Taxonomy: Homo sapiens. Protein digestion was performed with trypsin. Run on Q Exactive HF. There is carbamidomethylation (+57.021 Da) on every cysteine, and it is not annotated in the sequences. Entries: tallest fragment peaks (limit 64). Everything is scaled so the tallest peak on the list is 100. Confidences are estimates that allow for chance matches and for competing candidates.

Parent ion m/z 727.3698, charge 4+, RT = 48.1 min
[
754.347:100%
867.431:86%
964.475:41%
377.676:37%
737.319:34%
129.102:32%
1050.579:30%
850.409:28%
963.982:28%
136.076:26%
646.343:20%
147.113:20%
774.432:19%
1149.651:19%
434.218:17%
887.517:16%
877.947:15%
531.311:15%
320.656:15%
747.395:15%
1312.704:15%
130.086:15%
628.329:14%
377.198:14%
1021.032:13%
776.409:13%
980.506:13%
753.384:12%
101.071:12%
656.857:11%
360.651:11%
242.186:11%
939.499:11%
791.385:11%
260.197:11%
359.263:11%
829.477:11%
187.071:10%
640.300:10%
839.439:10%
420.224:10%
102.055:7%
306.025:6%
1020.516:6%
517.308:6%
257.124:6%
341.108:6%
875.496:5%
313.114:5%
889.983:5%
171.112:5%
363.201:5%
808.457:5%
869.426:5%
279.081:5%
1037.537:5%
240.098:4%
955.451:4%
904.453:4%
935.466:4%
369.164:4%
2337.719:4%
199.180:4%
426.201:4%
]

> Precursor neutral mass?
Take the m/z, subtract 1.00728, multiply what remains by 4, and you get 2905.450 Da.

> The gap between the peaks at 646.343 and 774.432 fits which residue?
The gap is 128.089, which matches lysine (K), residue mass 128.095.

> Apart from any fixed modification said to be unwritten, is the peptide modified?
Yes. To report: deamidation on N10.

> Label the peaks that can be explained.
754.35 -> b6, 867.43 -> b7, 964.48 -> y17^2+ isotope, 377.68 -> b6^2+, 737.32 -> b6-NH3, 129.10 -> y1-H2O, 1050.58 -> y9, 850.41 -> b7-NH3, 963.98 -> y17^2+, 136.08 -> Y immonium, 646.34 -> y6, 147.11 -> y1, 774.43 -> y7, 1149.65 -> y10, 434.22 -> b7^2+, 887.52 -> y8, 877.95 -> y15^2+, 531.31 -> y5, 1312.70 -> y11, 130.09 -> y1-NH3, 628.33 -> y6-H2O, 776.41 -> y13-NH3^2+, 980.51 -> b8, 753.38 -> int PQREEI, 101.07 -> Q immonium, 656.86 -> y11^2+, 242.19 -> y2-H2O, 260.20 -> y2, 359.26 -> y3, 187.07 -> int GE, 640.30 -> int PQREE, 839.44 -> a7, 102.06 -> E immonium, 1020.52 -> y18^2+, 257.12 -> int QQ, 171.11 -> int IG, 869.43 -> y15-NH3^2+, 1037.54 -> b9, 955.45 -> y17-NH3^2+, 935.47 -> y16^2+, 369.16 -> b6-NH3^2+, 426.20 -> int YVY

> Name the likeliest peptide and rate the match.
NPQREEIIGN(deam)GEQQYVYLKDGDVIK (near certain)